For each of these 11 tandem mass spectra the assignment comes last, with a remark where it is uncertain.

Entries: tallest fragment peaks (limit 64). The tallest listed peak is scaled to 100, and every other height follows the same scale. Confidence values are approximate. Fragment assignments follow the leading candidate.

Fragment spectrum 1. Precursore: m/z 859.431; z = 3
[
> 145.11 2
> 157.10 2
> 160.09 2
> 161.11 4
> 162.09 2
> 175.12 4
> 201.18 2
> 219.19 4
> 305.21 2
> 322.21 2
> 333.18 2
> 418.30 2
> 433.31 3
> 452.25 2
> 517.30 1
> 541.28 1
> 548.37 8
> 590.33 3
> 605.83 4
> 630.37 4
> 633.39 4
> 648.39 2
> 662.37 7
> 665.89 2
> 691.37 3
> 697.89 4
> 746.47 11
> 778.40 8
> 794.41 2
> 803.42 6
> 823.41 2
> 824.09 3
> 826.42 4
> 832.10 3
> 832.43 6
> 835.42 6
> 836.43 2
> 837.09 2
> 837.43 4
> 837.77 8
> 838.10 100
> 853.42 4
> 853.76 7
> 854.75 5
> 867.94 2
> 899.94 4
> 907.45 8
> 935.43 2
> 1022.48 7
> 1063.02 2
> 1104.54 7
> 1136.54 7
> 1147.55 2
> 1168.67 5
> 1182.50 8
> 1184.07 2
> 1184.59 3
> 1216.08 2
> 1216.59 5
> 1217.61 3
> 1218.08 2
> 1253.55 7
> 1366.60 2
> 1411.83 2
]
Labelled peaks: 175.12: y1, 333.18: y3, 452.25: b1, 590.33: y6, 605.83: b8(2+), 662.37: b9(2+), 691.37: y7, 697.89: b10(2+), 778.40: y8, 826.42: b12-H2O(2+), 835.42: b12(2+), 838.10: p-CH4SO(3+), 853.42: p-H2O(3+), 853.76: p-NH3(3+), 899.94: b13(2+), 907.45: y9, 935.43: y18(2+), 1022.48: y10, 1063.02: y20(2+), 1182.50: y11, 1253.55: y12, 1366.60: y13
Sequence: (itraq8)-M(ox)VRP(ox)GYGLLAC(cam)DESTGTVGTR
Match confidence: 0.70
Not ruled out: something else, probability 0.30

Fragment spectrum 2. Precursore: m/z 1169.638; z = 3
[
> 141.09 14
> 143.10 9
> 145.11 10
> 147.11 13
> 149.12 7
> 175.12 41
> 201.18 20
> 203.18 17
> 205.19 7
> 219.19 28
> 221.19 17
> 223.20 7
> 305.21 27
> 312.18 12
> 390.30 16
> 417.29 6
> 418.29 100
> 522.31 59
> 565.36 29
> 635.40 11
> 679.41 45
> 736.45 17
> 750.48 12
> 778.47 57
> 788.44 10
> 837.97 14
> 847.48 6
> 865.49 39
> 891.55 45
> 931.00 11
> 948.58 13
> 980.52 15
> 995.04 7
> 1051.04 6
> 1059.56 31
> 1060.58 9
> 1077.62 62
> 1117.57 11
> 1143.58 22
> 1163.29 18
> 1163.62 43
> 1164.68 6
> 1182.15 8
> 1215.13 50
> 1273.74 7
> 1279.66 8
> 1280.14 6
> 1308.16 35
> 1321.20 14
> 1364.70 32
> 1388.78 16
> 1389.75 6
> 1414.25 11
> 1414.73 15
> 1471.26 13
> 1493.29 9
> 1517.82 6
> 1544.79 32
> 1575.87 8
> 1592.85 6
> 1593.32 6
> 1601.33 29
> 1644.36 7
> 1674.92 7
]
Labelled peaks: 175.12: y1, 305.21: whole tag, 312.18: y2, 390.30: a1, 418.29: b1, 522.31: y4, 565.36: b2, 635.40: y5, 679.41: b3, 736.45: y6, 750.48: a4, 778.47: b4, 788.44: y10(2+), 837.97: y11(2+), 847.48: y7-H2O, 865.49: y7, 891.55: b5, 931.00: y13(2+), 948.58: b6, 980.52: y8, 995.04: y14(2+), 1051.04: y15-NH3(2+), 1059.56: y15(2+), 1060.58: b7-NH3, 1077.62: b7, 1143.58: y9, 1163.29: p-H2O(3+), 1163.62: p-NH3(3+), 1182.15: b16(2+), 1215.13: y18(2+), 1273.74: b9, 1279.66: y19(2+), 1308.16: y20(2+), 1321.20: b18(2+), 1364.70: y21(2+), 1388.78: b10, 1414.25: y22(2+), 1471.26: y23(2+), 1517.82: b11, 1544.79: y24(2+), 1575.87: y10, 1674.92: y11
Sequence: (itraq8)-IFNVIGEPVDEQGEVK(itraq8)YDETLPIHR via the M+1 peak
Match confidence: 0.99
Elemental formula: C144[13C]14H249N39[15N]2O48
Theoretical neutral mass: 3504.8714 Da
Matched intensity: 80%

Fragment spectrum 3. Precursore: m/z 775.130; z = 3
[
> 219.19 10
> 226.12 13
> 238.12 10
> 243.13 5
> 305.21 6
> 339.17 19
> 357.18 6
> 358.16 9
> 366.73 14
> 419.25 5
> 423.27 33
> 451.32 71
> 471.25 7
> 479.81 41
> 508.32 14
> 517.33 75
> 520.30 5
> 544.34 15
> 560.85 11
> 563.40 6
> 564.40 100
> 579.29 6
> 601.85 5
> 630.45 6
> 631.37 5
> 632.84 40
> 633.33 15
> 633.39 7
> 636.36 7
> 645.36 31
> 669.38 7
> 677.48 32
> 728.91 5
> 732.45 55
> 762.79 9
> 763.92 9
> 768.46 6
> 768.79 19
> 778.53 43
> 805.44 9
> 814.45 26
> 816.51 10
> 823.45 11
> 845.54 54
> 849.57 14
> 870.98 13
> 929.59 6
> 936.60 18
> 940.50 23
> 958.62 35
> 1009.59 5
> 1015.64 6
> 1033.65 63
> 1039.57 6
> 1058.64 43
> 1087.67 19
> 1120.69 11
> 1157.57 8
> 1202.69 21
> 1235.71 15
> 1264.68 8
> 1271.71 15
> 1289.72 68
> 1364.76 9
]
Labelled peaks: 243.13: LE internal, 305.21: whole tag, 357.18: PSAT internal, 358.16: LED internal, 419.25: b1, 451.32: y1, 471.25: LLED internal, 508.32: y7-H2O(2+), 517.33: y7(2+), 520.30: b2, 560.85: y8(2+), 564.40: y2, 633.39: b3, 677.48: y3, 732.45: b4, 768.79: p-H2O(3+), 778.53: y4, 845.54: b5, 849.57: y5, 936.60: y6, 958.62: b6, 1015.64: y7-H2O, 1033.65: y7, 1087.67: b7, 1120.69: y8, 1202.69: b8, 1235.71: y9, 1271.71: b9-H2O, 1289.72: b9, 1364.76: y10
Sequence: (itraq8)-NTLVLLEDSPSATLLK(itraq8) via the M+1 peak
Match confidence: 0.99
Elemental formula: C90[13C]14H180N24[15N]2O32
Theoretical neutral mass: 2321.3667 Da
Matched intensity: 63%

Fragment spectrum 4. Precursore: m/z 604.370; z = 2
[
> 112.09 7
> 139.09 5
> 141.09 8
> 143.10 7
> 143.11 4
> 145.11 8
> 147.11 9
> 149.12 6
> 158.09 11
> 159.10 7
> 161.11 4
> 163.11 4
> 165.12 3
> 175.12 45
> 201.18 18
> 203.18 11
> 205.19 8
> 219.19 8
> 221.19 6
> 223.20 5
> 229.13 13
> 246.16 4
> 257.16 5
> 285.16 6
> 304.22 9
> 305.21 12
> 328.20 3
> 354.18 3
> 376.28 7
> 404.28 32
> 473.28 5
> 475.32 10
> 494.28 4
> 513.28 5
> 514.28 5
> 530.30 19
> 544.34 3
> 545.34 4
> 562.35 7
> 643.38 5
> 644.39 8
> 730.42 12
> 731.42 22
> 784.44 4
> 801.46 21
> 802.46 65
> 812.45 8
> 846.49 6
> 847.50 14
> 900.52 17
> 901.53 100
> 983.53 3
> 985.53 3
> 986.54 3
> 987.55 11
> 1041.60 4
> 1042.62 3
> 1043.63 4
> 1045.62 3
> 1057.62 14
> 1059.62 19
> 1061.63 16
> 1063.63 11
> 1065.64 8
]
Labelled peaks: 112.09: R-NH3 immonium, 158.09: y1-NH3, 175.12: y1, 229.13: y2-NH3, 246.16: y2, 285.16: LGGG internal, 376.28: a1, 404.28: b1, 473.28: y5, 475.32: b2, 513.28: y6-NH3, 514.28: y6-NH3+i, 530.30: y6, 544.34: b3-H2O, 545.34: b3-H2O+i, 562.35: b3, 643.38: y7, 644.39: y7+i, 730.42: y8, 731.42: y8+i, 801.46: y9, 802.46: y9+i, 846.49: b7, 847.50: b7+i
Sequence: (itraq8)-VASLGGGIAR via the M+3 peak
Match confidence: 0.99
Elemental formula: C45[13C]7H93N16[15N]O15
Theoretical neutral mass: 1203.7242 Da
Matched intensity: 46%

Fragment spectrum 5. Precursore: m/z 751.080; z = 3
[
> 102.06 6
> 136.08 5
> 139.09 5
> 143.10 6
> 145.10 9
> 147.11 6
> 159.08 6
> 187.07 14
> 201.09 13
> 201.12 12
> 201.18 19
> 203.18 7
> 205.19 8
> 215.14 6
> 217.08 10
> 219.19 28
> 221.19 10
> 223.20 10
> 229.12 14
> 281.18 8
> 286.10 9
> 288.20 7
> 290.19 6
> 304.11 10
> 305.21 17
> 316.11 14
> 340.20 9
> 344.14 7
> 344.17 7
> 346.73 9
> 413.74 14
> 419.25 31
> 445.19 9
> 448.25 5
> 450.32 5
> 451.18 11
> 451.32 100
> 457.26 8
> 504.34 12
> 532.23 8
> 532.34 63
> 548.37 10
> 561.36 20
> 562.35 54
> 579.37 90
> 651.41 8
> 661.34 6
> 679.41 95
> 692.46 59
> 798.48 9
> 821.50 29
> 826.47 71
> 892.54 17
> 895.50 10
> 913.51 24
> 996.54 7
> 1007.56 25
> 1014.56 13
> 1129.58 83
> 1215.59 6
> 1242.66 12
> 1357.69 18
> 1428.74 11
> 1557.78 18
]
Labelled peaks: 102.06: E immonium, 159.08: DA-CO internal, 187.07: DA internal, 201.09: AE internal, 201.12: DI-CO internal, 217.08: TD internal, 229.12: DI internal, 286.10: STD-H2O internal, 290.19: y2(2+), 304.11: STD internal, 305.21: whole tag, 316.11: DAE internal, 346.73: y3(2+), 419.25: b1, 445.19: TDID internal, 451.18: FSTD internal, 451.32: y1, 504.34: a2, 532.34: b2, 561.36: y2-H2O, 562.35: y2-NH3, 579.37: y2, 651.41: a3, 679.41: b3, 692.46: y3, 798.48: a4, 821.50: y4, 826.47: b4, 892.54: y5, 895.50: b5-H2O, 913.51: b5, 996.54: b6-H2O, 1007.56: y6, 1014.56: b6, 1129.58: b7, 1242.66: b8, 1357.69: b9, 1428.74: b10, 1557.78: b11
Sequence: (itraq8)-NLFFSTDIDAEIQK(itraq8) via the M+2 peak
Match confidence: 0.99
Elemental formula: C88[13C]14H161N23[15N]2O31
Theoretical neutral mass: 2248.2201 Da
Matched intensity: 83%

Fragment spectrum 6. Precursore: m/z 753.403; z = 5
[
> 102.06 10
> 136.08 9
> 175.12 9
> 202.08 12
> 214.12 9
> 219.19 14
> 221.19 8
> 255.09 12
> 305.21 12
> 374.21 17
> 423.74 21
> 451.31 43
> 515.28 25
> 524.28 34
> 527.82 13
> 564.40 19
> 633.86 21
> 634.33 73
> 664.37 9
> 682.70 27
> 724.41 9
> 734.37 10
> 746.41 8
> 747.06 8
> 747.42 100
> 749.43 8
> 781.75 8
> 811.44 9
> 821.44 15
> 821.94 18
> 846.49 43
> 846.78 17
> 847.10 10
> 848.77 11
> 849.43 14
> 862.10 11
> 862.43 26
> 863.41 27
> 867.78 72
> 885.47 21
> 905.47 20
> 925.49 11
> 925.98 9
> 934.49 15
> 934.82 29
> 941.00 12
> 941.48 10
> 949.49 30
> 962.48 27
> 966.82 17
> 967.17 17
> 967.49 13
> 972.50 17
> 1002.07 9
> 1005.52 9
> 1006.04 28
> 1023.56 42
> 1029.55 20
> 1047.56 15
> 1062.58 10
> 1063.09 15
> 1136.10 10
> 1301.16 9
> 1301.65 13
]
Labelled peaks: 102.06: E immonium, 175.12: y1, 202.08: NS internal, 214.12: VN internal, 305.21: whole tag, 374.21: M(ox)LL internal, 527.82: y6(2+), 633.86: y8(2+), 634.33: b3, 747.42: b4, 821.44: y11(2+), 821.94: y11(2+)+i, 846.49: b5, 848.77: y19(3+), 867.78: y20(3+), 885.47: y12(2+), 905.47: y21(3+), 934.49: y22(3+), 934.82: y22(3+)+i, 941.00: y13-NH3(2+), 949.49: y13(2+), 972.50: y23(3+), 1005.52: y24(3+), 1006.04: y14(2+), 1029.55: b7-H2O, 1047.56: b7, 1062.58: y15(2+), 1063.09: y15(2+)+i, 1136.10: y16(2+), 1301.16: y20(2+)
Sequence: (itraq8)-AEEIVNSLGSDAM(ox)LLQQFNNPDNPK(itraq8)VHR via the M+2 peak
Match confidence: 0.99
Elemental formula: C148[13C]14H262N46[15N]2O52S
Theoretical neutral mass: 3759.9464 Da
Matched intensity: 56%

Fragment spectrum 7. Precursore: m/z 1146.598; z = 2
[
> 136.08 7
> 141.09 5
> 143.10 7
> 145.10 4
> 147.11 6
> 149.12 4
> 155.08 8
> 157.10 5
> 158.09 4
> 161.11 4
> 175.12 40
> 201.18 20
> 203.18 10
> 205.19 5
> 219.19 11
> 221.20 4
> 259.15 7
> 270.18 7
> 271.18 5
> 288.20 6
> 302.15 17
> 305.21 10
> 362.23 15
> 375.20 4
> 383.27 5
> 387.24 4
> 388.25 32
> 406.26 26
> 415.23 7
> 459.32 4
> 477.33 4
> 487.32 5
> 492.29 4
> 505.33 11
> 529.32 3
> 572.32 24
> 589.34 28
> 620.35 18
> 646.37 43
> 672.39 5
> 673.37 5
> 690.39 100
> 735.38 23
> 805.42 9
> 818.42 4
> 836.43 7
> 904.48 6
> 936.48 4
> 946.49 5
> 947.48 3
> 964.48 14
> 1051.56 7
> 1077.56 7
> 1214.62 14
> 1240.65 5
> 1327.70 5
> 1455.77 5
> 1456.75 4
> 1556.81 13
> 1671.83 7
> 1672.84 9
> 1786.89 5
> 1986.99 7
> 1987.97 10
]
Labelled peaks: 136.08: Y immonium, 155.08: PG internal, 158.09: y1-NH3, 175.12: y1, 271.18: y2-NH3, 288.20: y2, 302.15: PGF internal, 305.21: whole tag, 406.26: b1, 415.23: PGFL internal, 477.33: a2, 487.32: b2-H2O, 492.29: y4, 505.33: b2, 572.32: y5-NH3, 589.34: y5, 620.35: b3, 672.39: y6-H2O, 673.37: y6-NH3, 690.39: y6, 735.38: b4, 805.42: y7, 818.42: b5-H2O, 836.43: b5, 904.48: y8, 946.49: b6-H2O, 947.48: b6-NH3, 964.48: b6, 1051.56: y9, 1077.56: b7, 1214.62: y10, 1240.65: b8, 1327.70: y11, 1455.77: y12, 1556.81: y13, 1671.83: y14, 1672.84: y14+i, 1786.89: y15, 1986.99: b15-NH3, 1987.97: b15-NH3+i
Sequence: (itraq8)-TVDDTQLYFVDTPGFLR via the M+1 peak
Match confidence: 0.99
Elemental formula: C98[13C]7H159N24[15N]O32
Theoretical neutral mass: 2290.1788 Da
Matched intensity: 70%

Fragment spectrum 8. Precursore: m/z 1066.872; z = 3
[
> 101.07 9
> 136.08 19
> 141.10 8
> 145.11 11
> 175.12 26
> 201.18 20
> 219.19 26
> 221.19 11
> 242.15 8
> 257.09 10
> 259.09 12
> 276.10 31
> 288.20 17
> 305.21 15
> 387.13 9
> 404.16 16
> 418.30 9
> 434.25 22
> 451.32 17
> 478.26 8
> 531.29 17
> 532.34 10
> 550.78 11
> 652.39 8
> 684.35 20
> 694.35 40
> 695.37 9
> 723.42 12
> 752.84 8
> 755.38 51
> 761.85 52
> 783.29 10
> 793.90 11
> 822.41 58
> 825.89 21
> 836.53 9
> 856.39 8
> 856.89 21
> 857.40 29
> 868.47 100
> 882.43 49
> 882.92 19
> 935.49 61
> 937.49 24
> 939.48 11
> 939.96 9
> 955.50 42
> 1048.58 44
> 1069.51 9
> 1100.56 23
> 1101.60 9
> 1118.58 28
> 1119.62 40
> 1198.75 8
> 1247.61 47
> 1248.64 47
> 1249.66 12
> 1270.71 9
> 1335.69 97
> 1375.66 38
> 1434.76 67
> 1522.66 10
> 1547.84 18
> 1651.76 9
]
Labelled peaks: 101.07: Q immonium, 136.08: Y immonium, 175.12: y1, 276.10: QM(ox) internal, 288.20: y2, 404.16: QM(ox)Q internal, 434.25: b1, 531.29: y4, 684.35: b3, 694.35: y5, 755.38: b4, 822.41: y6, 868.47: b5, 935.49: y7, 937.49: b6-H2O, 955.50: b6, 1048.58: y8, 1100.56: b7-H2O, 1101.60: y9-H2O, 1118.58: b7, 1119.62: y9, 1247.61: b8, 1248.64: y10, 1335.69: y11, 1375.66: b9, 1434.76: y12, 1547.84: y13
Sequence: (itraq8)-ESYAISYEQM(ox)QLVSEALLQYNELR via the M+1 peak
Match confidence: 0.99
Elemental formula: C134[13C]7H221N34[15N]O47S
Theoretical neutral mass: 3196.5905 Da
Matched intensity: 66%

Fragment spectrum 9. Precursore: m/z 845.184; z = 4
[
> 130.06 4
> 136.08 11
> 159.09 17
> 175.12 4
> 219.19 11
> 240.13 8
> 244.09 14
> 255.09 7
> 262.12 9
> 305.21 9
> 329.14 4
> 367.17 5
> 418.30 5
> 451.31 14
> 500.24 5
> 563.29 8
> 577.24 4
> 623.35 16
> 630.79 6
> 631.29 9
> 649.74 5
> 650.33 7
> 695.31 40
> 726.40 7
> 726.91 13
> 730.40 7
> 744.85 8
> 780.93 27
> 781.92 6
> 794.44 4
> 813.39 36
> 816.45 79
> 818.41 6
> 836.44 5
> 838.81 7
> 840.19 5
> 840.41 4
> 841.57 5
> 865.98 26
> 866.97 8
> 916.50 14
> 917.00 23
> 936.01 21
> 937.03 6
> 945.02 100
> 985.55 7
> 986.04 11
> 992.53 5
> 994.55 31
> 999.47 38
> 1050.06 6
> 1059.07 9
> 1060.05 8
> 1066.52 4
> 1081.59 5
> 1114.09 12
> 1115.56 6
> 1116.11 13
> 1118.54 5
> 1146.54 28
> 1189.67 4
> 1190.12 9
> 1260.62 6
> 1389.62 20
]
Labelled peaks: 136.08: Y immonium, 159.09: W immonium, 175.12: y1, 244.09: NE internal, 262.12: FN internal, 305.21: whole tag, 563.29: b2, 577.24: WFNE internal, 623.35: y11(2+), 650.33: b3, 730.40: y13(2+), 780.93: y14(2+), 813.39: b4, 816.45: y15(2+), 865.98: y16(2+), 916.50: y17(2+), 917.00: y17(2+)+i, 936.01: y18-H2O(2+), 945.02: y18(2+), 985.55: y19-H2O(2+), 986.04: y19-NH3(2+), 994.55: y19(2+), 999.47: b5, 1050.06: y20-H2O(2+), 1059.07: y20(2+), 1116.11: y21(2+), 1118.54: a6, 1146.54: b6, 1389.62: b8
Sequence: (itraq8)-EESYWFNEVGTVATVDQSGIRYPAVVR via the M+1 peak
Match confidence: 0.99
Elemental formula: C145[13C]7H230N39[15N]O47
Theoretical neutral mass: 3375.7042 Da
Matched intensity: 69%

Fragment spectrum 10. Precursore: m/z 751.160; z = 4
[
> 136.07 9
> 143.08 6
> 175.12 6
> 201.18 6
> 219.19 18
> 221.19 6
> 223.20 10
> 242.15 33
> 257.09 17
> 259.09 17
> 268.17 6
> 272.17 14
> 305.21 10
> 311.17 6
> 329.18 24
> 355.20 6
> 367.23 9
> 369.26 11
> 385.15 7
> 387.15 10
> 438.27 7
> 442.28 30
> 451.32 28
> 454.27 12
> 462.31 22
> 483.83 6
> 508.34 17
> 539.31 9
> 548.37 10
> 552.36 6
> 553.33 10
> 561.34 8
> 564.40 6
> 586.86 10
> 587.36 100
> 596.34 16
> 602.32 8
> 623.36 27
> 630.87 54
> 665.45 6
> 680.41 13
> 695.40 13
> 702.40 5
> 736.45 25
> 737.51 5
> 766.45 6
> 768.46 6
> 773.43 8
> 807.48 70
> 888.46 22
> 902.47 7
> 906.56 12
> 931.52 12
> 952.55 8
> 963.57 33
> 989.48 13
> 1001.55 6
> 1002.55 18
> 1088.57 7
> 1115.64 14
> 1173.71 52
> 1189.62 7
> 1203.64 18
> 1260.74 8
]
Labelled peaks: 175.12: y1, 369.26: b1(2+), 442.28: y4, 462.31: b3(2+), 602.32: b5(2+), 702.40: y6, 737.51: b1, 773.43: y7, 888.46: y8, 1001.55: y9, 1088.57: y10, 1189.62: y11, 1203.64: b5
Sequence: (itraq8)-K(itraq8)SVC(triox)EPLQTGITSIDAM(ox)IPIGR
Match confidence: 0.85
Not ruled out: something else, probability 0.15
Elemental formula: C114[13C]14H221N33[15N]2O42S2
Theoretical neutral mass: 3000.6085 Da
Matched intensity: 15%

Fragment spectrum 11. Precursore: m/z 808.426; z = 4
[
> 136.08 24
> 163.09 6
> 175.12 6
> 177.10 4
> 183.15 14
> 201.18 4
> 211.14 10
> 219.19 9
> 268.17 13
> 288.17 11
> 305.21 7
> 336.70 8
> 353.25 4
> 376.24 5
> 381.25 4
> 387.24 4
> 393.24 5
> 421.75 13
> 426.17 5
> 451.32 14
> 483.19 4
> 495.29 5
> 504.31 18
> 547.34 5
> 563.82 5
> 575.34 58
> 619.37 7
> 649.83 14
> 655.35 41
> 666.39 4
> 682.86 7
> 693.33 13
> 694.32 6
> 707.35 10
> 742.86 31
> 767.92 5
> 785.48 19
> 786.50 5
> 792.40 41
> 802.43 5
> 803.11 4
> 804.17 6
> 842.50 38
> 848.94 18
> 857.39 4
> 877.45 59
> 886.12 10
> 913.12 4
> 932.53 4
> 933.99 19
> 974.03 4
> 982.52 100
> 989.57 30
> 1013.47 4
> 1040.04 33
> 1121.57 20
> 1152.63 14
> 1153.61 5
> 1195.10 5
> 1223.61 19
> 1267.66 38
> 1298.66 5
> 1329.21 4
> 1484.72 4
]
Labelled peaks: 136.08: Y immonium, 175.12: y1, 183.15: PL-CO internal, 211.14: PL internal, 268.17: PLG internal, 305.21: whole tag, 376.24: b1, 381.25: PLGL internal, 426.17: FYD internal, 483.19: GFYD internal, 504.31: b2, 547.34: a3, 563.82: y6(2+), 575.34: b3, 649.83: y8(2+), 655.35: y15(3+), 693.33: PLGFYD internal, 707.35: y9(2+), 742.86: y10(2+), 785.48: b5, 792.40: y11(2+), 804.17: p-NH3(4+), 842.50: b6, 848.94: y12(2+), 877.45: y13(2+), 886.12: y21(3+), 933.99: y14(2+), 982.52: y15(2+), 989.57: b7, 1040.04: y16(2+), 1121.57: y17(2+), 1152.63: b8, 1195.10: y18(2+), 1223.61: y19(2+), 1267.66: b9, 1298.66: y8, 1484.72: y10
Sequence: (itraq8)-AQAPLGFYDPLGLVADGDQEK(itraq8)FDR
Match confidence: 0.99
Elemental formula: C132[13C]14H224N36[15N]2O44
Theoretical neutral mass: 3229.6869 Da
Matched intensity: 83%

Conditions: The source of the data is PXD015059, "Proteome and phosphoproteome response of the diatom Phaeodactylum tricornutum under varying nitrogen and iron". Material from Phaeodactylum tricornutum was analysed. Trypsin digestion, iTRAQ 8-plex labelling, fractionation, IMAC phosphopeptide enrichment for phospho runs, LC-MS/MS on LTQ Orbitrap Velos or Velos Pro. The protease used was trypsin. Mass spectrometer: LTQ Orbitrap Velos.